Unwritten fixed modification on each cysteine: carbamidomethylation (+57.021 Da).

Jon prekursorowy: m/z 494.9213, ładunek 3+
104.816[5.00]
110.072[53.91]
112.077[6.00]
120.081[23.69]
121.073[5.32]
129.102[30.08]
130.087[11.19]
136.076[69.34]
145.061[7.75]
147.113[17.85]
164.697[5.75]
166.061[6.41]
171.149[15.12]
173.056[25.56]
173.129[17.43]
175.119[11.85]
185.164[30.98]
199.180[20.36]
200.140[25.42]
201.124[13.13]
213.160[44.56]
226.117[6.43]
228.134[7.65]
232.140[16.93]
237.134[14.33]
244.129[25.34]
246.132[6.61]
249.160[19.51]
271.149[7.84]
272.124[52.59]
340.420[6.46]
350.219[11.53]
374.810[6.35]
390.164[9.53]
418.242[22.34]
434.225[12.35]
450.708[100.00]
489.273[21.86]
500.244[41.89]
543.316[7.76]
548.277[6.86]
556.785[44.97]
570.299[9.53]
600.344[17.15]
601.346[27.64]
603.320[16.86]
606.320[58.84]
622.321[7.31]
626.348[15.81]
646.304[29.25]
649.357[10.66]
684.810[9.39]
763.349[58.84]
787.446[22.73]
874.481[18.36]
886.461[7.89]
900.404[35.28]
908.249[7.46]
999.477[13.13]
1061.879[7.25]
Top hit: DGVVLVHCNAGVSR
Conf.: 99%
Not ruled out: n/a
Mods: only the fixed ones; Elemental formula: C61H103N21O20S; Theoretical neutral mass: 1481.7409 Da; Matched intensity: 58%; Bond coverage: 10 of 13; Protein's organism: Homo sapiens; Measured neutral mass: 1481.742 Da; Order not shown by the fragments: D1-G2, G11-S13
Fragment annotation: H immonium = 110.072, a2 = 145.061, b2 = 173.056, y1 = 175.119, internal-VL-CO = 185.164, internal-VL = 213.160, internal-AGV = 228.134, internal-VH = 237.134, a3 = 244.129, b3 = 272.124, internal-LVH = 350.219, y4 = 418.242, y8 2+ = 450.708, y5 = 489.273, y9 2+ = 500.244, y10-NH3 2+ = 548.277, y10 2+ = 556.785, y6 = 603.320, y11 2+ = 606.320, b13-NH3 2+ = 646.304, y7 = 763.349, y8 = 900.404, y9 = 999.477

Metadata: The sample was prepared from Homo sapiens. The experiment used Q Exactive as its mass spectrometer.